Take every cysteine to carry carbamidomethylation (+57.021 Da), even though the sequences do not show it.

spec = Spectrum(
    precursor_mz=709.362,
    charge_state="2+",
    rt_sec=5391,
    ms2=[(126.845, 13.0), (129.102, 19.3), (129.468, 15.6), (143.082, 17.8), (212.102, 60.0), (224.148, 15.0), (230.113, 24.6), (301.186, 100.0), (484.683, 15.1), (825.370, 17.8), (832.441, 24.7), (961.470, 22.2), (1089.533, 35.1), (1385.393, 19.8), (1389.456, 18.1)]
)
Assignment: AASVQETSIETPGK
Match probability: 0.90
Calculated mass: 1416.7096 Da | Matched intensity: 73% | Bonds covered: 6 of 13 | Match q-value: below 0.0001 | Order not fixed by the main ion series: T7-T11, P12-K14
Peak assignments: 129.102 y1-H2O; 143.082 b2; 212.102 b3-H2O; 230.113 b3; 301.186 y3; 832.441 y8; 961.470 y9; 1089.533 y10

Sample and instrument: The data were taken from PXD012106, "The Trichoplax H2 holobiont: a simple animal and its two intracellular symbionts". The sample material stems from Trichoplax sp. H2. Sample conditions: material: whole animals. Proteolytic enzyme: trypsin. Fragmentation was carried out by HCD, with Q Exactive as the instrument.